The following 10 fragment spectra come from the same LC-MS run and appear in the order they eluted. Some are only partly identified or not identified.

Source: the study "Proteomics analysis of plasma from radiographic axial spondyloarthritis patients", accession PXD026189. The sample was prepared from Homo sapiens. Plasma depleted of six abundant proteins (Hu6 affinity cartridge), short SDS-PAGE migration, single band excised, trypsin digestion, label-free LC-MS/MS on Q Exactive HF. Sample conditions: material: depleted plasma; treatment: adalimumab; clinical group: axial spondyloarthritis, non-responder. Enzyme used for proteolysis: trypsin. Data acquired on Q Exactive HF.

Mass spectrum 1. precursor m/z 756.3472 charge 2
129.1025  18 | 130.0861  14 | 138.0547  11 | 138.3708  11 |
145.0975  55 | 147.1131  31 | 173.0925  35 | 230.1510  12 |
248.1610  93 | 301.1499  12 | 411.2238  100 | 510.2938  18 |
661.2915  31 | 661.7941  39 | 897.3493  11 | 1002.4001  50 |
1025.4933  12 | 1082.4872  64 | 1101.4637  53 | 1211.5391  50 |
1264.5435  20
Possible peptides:
* TAQEGD(-18.01)HGSHVYTK (0.50)
* TAQEGDHGS(-18.01)HVYTK (0.35)
* other (0.15)
Positional isomers that this scan does not fully resolve.
Peak assignments under the best match: {"411.2238": "y3+", "248.1610": "y2+", "1082.4872": "y10+", "145.0975": "a2+", "1101.4637": "b11+", "1211.5391": "y11+", "1002.4001": "b10+", "661.7941": "y12-NH3++", "173.0925": "b2+", "661.2915": "y12-H2O++", "147.1131": "y1+", "1264.5435": "b12+", "510.2938": "y4+", "129.1025": "y1-H2O+", "130.0861": "y1-NH3+", "230.1510": "y2-H2O+", "301.1499": "b3+", "1025.4933": "y9+"}

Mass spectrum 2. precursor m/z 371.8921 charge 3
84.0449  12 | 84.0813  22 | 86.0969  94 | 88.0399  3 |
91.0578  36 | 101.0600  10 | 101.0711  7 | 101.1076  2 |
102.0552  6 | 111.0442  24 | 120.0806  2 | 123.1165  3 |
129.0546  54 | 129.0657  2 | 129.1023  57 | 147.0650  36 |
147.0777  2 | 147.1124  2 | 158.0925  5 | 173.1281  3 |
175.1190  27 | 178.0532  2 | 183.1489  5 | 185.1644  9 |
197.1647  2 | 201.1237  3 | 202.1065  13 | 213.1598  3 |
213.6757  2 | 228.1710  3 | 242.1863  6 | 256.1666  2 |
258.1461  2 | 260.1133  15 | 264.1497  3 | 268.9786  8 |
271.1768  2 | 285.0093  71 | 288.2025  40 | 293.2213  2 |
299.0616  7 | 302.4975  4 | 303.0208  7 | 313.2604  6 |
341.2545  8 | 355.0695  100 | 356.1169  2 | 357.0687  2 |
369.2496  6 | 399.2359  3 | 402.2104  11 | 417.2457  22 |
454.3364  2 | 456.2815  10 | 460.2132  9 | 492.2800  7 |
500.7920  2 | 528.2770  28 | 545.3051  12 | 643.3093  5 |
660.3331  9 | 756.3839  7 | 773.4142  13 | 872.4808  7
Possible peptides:
* IKVLN(+0.98)QELR (0.95)
Monoisotopic mass: 1112.6554 Da | Share of listed intensity explained: 41% | Residues whose order the peaks leave open: none
Peak assignments: {"86.0969": "imm(L/I)", "288.2025": "y2+", "528.2770": "y4-NH3+", "175.1190": "y1+", "84.0813": "imm(K-NH3)", "417.2457": "y3+", "773.4142": "y6+", "545.3051": "y4+", "84.0449": "imm(E-H2O)", "456.2815": "internal KVLN(+0.98)", "660.3331": "y5+", "341.2545": "b3+", "101.0711": "imm(Q)", "492.2800": "y8-NH3++", "756.3839": "y6-NH3+", "872.4808": "y7+", "313.2604": "a3+", "102.0552": "imm(E)", "242.1863": "b2+", "158.0925": "y1-NH3+", "643.3093": "y5-NH3+", "264.1497": "y4-H2O++", "399.2359": "y3-H2O+", "500.7920": "y8++", "271.1768": "y2-NH3+", "101.1076": "imm(K)", "454.3364": "b4+"}

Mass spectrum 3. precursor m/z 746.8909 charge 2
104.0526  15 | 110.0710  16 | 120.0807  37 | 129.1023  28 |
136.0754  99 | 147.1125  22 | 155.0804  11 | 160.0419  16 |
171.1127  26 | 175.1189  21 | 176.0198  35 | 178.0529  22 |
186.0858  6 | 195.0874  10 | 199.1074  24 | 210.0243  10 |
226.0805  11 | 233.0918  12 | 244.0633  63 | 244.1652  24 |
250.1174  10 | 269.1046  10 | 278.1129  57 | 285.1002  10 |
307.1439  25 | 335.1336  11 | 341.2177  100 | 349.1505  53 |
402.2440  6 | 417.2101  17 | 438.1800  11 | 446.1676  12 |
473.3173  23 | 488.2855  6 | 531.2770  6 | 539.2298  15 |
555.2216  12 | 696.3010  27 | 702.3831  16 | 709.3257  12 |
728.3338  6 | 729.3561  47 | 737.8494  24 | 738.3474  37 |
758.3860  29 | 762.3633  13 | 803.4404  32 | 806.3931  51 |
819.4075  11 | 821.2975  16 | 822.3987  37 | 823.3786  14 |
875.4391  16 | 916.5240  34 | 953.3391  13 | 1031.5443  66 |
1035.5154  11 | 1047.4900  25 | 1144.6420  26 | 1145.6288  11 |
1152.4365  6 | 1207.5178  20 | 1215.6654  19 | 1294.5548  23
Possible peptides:
* YNALDLTNN(+0.98)GKLR (0.95)
* YNALDLTN(+0.98)NGKLR (0.05)
Positional isomers that this scan does not fully resolve.
Monoisotopic mass: 1491.7682 Da | Share of listed intensity explained: 30% | Residues whose order the peaks leave open: Y1-N2, N8-N9, G10-L12
Peak assignments under the best match: {"136.0754": "imm(Y)", "1031.5443": "y9+", "278.1129": "b2+", "349.1505": "b3+", "916.5240": "y8+", "803.4404": "y7+", "1144.6420": "y10+", "473.3173": "y4+", "175.1189": "y1+", "1215.6654": "y11+", "702.3831": "y6+", "250.1174": "a2+"}

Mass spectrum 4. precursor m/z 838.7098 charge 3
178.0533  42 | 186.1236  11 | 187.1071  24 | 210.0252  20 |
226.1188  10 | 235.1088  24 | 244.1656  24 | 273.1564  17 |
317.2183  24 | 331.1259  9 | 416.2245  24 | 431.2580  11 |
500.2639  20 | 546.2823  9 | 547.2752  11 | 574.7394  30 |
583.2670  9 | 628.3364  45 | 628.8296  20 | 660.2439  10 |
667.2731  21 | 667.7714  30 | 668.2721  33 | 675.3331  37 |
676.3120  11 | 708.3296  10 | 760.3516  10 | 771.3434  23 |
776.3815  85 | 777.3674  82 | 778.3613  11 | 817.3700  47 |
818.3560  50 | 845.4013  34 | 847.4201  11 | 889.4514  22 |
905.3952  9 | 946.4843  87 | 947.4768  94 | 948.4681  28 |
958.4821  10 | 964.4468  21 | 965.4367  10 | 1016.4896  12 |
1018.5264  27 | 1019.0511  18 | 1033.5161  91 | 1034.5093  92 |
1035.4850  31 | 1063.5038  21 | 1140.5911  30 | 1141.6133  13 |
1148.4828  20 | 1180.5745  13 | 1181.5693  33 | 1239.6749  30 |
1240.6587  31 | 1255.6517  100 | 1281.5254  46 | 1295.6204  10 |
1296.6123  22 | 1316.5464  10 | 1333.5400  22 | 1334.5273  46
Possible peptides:
* M(+15.99)GIQHAYSEN(+0.98)ADFSGLTEDNGLK (0.80)
* M(+15.99)GIQ(+0.98)HAYSENADFSGLTEDNGLK (0.10)
Positional isomers that this scan does not fully resolve.
Peak assignments under the best match: {"1033.5161": "y10+", "946.4843": "y9+", "776.3815": "y7+", "817.3700": "b7+", "1334.5273": "b12+", "675.3331": "y6+", "668.2721": "b12++ isotope", "574.7394": "b10++", "667.7714": "b12++", "317.2183": "y3+", "889.4514": "y8+", "1148.4828": "b10+", "1180.5745": "y11+", "1016.4896": "y10-NH3+", "431.2580": "y4+", "1295.6204": "y12+", "1316.5464": "b12-H2O+", "546.2823": "y5+", "583.2670": "b5+"}

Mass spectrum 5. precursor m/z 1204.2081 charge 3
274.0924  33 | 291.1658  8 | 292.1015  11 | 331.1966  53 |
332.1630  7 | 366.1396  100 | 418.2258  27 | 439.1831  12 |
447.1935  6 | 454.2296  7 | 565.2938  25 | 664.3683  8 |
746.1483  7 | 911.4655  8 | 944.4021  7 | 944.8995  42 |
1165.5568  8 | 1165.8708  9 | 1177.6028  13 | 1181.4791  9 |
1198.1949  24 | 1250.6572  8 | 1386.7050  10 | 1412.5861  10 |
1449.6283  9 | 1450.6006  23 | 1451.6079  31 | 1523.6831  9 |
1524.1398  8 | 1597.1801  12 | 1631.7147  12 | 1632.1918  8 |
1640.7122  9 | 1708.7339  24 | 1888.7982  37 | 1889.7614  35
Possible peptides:
* DRSPC(+57.02)YGYQWVSEEHEEAHHTAYLVFSPSK at M+1 (0.55)
* other (0.45)
Peak assignments: {"331.1966": "y3+", "418.2258": "y4+", "565.2938": "y5+", "1198.1949": "precursor-NH3+++", "439.1831": "b4-NH3+", "1631.7147": "b27-NH3++", "1412.5861": "b11+", "1386.7050": "y12+", "664.3683": "y6+"}

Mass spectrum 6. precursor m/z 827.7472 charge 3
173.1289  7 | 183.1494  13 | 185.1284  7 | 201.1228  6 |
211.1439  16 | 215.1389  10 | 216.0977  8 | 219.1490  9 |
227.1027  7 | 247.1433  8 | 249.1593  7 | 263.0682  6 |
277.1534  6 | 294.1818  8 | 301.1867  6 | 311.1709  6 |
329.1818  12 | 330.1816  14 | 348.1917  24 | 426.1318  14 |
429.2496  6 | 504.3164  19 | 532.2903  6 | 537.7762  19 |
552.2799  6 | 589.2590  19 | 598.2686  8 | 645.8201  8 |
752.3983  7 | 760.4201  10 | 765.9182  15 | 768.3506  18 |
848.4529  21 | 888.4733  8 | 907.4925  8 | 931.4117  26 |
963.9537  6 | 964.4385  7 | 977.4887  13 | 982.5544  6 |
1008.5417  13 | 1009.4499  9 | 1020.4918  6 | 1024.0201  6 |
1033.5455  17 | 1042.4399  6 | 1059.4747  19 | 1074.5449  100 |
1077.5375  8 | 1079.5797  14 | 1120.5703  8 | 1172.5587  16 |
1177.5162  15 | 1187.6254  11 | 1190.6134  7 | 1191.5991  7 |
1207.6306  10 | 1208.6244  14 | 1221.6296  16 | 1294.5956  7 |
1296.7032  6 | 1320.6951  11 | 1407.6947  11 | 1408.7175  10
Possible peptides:
* M(+15.99)DYPKQTQ(+0.98)VSVLPEGGETPLFK (0.45)
* M(+15.99)DYPKQ(+0.98)TQVSVLPEGGETPLFK (0.40)
* other (0.15)
Positional isomers that this scan does not fully resolve.
Peak assignments under the best match: {"1074.5449": "y10+", "848.4529": "y8+", "589.2590": "b10-H2O++", "537.7762": "y10++", "504.3164": "y4+", "1177.5162": "b10-H2O+", "426.1318": "b3+", "977.4887": "y9+", "1187.6254": "y11+", "1407.6947": "b12+", "598.2686": "b10++", "294.1818": "y2+", "1294.5956": "b11+", "263.0682": "b2+", "277.1534": "y2-NH3+"}

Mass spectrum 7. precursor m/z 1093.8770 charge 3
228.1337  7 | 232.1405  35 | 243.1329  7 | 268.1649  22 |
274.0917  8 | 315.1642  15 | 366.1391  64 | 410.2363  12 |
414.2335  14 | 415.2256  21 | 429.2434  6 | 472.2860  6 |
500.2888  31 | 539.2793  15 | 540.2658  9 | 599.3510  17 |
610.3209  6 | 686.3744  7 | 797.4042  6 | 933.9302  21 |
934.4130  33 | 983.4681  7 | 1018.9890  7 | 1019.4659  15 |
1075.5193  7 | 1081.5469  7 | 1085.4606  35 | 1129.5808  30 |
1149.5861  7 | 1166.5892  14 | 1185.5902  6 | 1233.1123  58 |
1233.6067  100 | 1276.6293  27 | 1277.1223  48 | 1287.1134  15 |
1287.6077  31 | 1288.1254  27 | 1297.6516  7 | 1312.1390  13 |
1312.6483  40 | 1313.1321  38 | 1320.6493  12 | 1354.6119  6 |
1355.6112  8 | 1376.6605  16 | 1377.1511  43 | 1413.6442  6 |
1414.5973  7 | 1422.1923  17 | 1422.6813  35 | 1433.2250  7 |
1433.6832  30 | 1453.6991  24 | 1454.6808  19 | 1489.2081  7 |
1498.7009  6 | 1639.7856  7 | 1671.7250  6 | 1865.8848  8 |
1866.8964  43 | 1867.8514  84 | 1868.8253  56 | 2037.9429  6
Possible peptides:
* VSVQLEASPAFLAVPVEKEQ(+0.98)APHC(+57.02)IC(+57.02)AN(+0.98)GR (0.80)
* other (0.20)
Peak assignments: {"1233.6067": "y22++", "1867.8514": "y16+", "1277.1223": "y23++", "1377.1511": "y25++", "1312.6483": "y24++", "232.1405": "y2+", "1085.4606": "y9+", "1422.6813": "b26-H2O++", "934.4130": "y16++", "500.2888": "internal PAFLA", "1433.6832": "y26++", "1129.5808": "b11+", "268.1649": "b3-H2O+", "599.3510": "internal PAFLAV", "1019.4659": "y18++", "315.1642": "internal SVQ", "414.2335": "b4+", "1414.5973": "y12+", "228.1337": "internal VQ", "1489.2081": "y27-NH3++", "243.1329": "internal LE", "1671.7250": "y14+", "797.4042": "b8-NH3+", "2037.9429": "y18+"}

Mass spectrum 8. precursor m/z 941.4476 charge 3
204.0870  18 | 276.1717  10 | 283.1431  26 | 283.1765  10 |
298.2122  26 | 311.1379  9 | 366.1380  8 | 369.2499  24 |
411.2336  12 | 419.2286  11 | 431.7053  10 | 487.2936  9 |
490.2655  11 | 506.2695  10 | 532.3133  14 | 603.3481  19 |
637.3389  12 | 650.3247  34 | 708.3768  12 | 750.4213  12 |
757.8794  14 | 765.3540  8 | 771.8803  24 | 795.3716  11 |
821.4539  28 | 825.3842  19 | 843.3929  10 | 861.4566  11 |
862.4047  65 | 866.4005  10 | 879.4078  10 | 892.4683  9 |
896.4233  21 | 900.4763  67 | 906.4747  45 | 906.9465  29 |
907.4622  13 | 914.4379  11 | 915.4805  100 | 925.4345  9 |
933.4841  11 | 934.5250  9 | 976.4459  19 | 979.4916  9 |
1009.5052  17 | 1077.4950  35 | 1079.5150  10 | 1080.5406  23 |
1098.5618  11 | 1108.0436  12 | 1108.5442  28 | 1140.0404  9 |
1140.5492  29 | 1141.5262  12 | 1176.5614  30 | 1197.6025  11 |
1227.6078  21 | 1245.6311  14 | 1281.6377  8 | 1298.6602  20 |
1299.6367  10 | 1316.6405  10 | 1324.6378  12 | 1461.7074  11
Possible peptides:
* YFK(+57.02)PGMPFDLM(+15.99)VFVTNPDGSPAYR (0.15)
* YFK(+57.02)PGM(+15.99)PFDLMVFVTNPDGSPAYR (0.10)
* YFKPGM(+57.02)PFDLM(+15.99)VFVTNPDGSPAYR (0.10)
* other (0.65)
Positional isomers that this scan does not fully resolve.
Peak assignments under the best match: {"862.4047": "y8+", "1077.4950": "y10+", "650.3247": "b5+", "1176.5614": "y11+", "283.1431": "a2+", "976.4459": "y9+", "431.7053": "y8++", "506.2695": "y4+", "311.1379": "b2+", "765.3540": "y7+"}

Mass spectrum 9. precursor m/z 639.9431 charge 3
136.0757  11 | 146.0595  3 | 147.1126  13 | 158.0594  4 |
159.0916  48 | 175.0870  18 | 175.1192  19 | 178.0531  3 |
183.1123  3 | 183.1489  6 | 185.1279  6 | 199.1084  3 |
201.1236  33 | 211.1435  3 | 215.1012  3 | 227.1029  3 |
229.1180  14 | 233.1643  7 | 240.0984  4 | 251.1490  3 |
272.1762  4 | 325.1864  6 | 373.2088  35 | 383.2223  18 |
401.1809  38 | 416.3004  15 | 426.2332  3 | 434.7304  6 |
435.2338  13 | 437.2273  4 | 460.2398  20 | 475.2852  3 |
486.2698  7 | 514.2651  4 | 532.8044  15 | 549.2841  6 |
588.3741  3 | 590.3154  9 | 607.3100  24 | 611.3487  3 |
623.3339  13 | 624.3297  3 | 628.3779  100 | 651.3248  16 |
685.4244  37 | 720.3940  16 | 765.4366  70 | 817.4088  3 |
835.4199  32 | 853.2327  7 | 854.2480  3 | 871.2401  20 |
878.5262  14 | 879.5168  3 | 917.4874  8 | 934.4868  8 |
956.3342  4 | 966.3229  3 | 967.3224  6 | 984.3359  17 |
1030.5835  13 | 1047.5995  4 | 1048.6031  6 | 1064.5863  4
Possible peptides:
* EQLQDM(+15.99)GLVDLFSPEK plus an iron(III) ion in place of three protons (+52.911 Da), site not determined (0.90)
Peak assignments: {"373.2088": "y3+", "835.4199": "y7+", "607.3100": "y5+", "871.2401": "b7+", "460.2398": "y4+", "984.3359": "b8+", "720.3940": "y6+", "147.1126": "y1+", "934.4868": "y8+", "853.2327": "b7-H2O+", "956.3342": "a8+", "966.3229": "b8-H2O+", "817.4088": "y7-H2O+"}

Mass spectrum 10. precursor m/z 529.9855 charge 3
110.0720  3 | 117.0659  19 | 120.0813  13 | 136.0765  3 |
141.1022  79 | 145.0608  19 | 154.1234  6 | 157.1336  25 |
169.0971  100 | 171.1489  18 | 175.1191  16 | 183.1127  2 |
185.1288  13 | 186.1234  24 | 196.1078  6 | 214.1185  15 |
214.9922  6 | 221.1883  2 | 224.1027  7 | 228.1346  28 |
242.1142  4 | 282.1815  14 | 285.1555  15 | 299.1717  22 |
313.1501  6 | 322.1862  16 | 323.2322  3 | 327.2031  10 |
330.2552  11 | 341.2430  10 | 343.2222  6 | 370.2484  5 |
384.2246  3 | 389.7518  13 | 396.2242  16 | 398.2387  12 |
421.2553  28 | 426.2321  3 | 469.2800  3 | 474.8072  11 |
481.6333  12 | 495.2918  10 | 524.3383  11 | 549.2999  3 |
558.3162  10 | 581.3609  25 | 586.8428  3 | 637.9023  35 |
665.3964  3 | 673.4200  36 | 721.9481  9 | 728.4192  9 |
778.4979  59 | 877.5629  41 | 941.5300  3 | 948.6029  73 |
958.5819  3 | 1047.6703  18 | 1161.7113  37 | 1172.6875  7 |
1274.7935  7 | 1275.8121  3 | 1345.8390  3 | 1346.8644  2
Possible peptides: unknown